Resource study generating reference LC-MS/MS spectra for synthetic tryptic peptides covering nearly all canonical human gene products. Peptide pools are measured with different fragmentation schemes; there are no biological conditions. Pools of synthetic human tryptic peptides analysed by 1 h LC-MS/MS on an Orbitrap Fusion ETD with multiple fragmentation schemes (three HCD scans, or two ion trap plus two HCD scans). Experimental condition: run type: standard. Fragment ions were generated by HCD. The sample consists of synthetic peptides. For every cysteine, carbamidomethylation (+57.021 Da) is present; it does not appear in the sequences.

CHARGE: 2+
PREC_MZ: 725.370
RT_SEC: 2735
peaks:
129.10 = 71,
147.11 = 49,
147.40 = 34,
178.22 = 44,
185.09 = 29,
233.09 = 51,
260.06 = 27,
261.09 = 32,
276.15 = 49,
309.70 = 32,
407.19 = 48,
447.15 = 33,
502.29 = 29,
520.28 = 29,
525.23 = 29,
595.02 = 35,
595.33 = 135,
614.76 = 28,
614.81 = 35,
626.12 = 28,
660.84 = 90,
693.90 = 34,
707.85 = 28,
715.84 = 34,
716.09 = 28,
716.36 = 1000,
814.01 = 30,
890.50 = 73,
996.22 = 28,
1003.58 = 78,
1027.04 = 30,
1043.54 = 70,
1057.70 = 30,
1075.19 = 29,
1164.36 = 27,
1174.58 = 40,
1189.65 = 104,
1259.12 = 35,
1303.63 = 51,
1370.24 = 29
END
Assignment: EMGEIEKLLMEK
How sure: 0.99
Alternative assignments: nothing close
Mods: none; Chemical formula: C62H108N14O21S2; Theoretical neutral mass: 1448.7255 Da; Share of listed intensity explained: 75%; Cleavages seen: 8 of 11; Measured neutral mass: 1448.725 Da; Stretches of unproven order: G3-E4, E6-L8
Peak annotations: 129.10 -> y(1)-H2O; 147.11 -> y(1); 233.09 -> a(2); 261.09 -> b(2); 276.15 -> y(2); 407.19 -> y(3); 447.15 -> b(4); 502.29 -> y(8)^2; 520.28 -> y(4); 595.33 -> y(10)^2; 660.84 -> y(11)^2; 716.36 -> precursor-H2O^2; 890.50 -> y(7); 1003.58 -> y(8); 1043.54 -> b(9); 1174.58 -> b(10); 1189.65 -> y(10); 1303.63 -> b(11)